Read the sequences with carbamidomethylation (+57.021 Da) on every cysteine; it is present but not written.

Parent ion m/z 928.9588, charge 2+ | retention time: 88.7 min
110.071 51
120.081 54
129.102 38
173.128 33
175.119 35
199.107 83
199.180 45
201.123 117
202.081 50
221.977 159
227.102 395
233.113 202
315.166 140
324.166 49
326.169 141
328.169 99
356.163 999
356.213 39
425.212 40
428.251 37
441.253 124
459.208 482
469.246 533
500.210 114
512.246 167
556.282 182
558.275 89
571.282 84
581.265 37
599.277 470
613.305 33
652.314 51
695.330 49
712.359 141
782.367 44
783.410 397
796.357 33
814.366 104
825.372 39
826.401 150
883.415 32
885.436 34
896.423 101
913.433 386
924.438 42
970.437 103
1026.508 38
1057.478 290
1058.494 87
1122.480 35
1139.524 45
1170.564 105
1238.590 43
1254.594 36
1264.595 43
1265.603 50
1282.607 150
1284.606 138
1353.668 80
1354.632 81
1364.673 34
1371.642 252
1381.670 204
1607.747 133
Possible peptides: {"CVLLSNLSSTSHVPEVD": "almost certain, 99%"}
Modified residues: only the fixed ones
Formula: C78H129N21O29S
Matched intensity: 35%
Source protein: Fatty acid synthase (FASN, P49327)
Species: Homo sapiens
Precursor neutral mass: 1855.903 Da
Fragment matches: 233.113 [y2 +VD]; 459.208 [y4 +PE]; 558.275 [y5 +V]; 695.330 [y6 +H]; 782.367 [y7 +S]; 883.415 [y8 +T]; 970.437 [y9 +S]; 1057.478 [y10 +S]; 1170.564 [y11 +L]; 1284.606 [y12 +N]; 1371.642 [y13 +S]; 783.410 [b7-NH3]; 1282.607 [b12-NH3]; 1381.670 [b13-NH3]; 315.166 [LSN internal]; 324.166 [SHV internal]; 326.169 [VPE internal]; 425.212 [TSHV internal]; 428.251 [LLSN internal]; 110.071 [imm(H)]

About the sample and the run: The sample analysed here came from Homo sapiens. Recorded for this sample: material: liver tissue; method: LC-MS/MS, Q Exactive HF. Fragmentation was carried out by HCD.